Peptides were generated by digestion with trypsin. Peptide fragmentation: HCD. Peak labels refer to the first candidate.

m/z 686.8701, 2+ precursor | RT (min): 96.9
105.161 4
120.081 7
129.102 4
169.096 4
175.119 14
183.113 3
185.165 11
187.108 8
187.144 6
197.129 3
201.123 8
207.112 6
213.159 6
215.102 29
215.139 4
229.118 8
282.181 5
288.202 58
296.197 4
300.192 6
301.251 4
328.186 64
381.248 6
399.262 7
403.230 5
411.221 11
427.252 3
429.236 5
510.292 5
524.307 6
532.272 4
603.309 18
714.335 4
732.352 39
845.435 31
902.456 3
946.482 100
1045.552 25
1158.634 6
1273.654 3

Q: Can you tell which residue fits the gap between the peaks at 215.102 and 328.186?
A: Observed difference: 113.084. Matching residue: leucine or isoleucine (L/I). Residue mass: 113.084.

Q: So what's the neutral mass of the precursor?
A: First m/z − 1.00728, then × 2: 1371.726 Da.

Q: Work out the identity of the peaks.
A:
y1 +R: 175.119
y2 +I: 288.202
y3 +D: 403.230
y4 +E: 532.272
y5 +A: 603.309
y6 +E: 732.352
y7 +I: 845.435
y8 +T: 946.482
y9 +V: 1045.552
y10 +L: 1158.634
y11 +D: 1273.654
b2 +VD: 215.102
b3 +L: 328.186
b4 +V: 427.252
y6-H2O: 714.335
b5-H2O: 510.292
a2: 187.108
a3: 300.192
a4: 399.262
int. VT-H2O: 183.113
int. LV-CO: 185.165
int. TI-CO: 187.144
int. TI-H2O: 197.129
int. VT: 201.123
int. LV: 213.159
int. TI: 215.139
int. DL: 229.118
int. DLVT: 429.236

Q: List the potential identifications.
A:
1. VDLVTIEAEDIR (0.99)